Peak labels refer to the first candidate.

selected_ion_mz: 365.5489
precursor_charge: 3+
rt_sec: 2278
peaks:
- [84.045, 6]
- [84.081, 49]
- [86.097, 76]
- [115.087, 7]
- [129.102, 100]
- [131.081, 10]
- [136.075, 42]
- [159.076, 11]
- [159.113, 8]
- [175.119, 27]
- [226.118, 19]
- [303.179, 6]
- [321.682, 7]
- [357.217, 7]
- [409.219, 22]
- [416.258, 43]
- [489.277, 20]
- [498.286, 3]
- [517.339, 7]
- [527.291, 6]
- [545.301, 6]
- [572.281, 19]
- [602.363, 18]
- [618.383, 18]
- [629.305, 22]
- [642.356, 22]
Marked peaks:
175.12,y1 +R
303.18,y2 +Q
416.26,y3 +L
545.30,y4 +E
642.36,y5 +P
321.68,y5^2
498.29,y8^2 +KPQ
527.29,y4-H2O
489.28,y8-H2O^2
84.05,immonium E-H2O
84.08,immonium K-NH3
86.10,immonium L/I
Candidates:
* VKPQPELQR, confident
Chemical formula: C48H83N15O14
Calculated monoisotopic mass: 1093.6244 Da
Precursor mass error: +0.4 ppm
Backbone bonds with an ion: 6 of 8
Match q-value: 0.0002
Protein's organism: Pseudomonas putida
Precursor neutral mass: 1093.625 Da
Order not shown by the fragments: K2-Q4

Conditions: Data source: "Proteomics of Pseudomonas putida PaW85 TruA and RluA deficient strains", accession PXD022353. The material is from Pseudomonas putida KT2440. Recorded for this sample: strain: PaW85 (KT2440 isogenic); material: whole cells; genotype: rluA deletion; medium: M9 glucose + casamino acids; time: mid-log phase. Proteolysis was carried out with trypsin. The spectra were recorded on LTQ Orbitrap XL.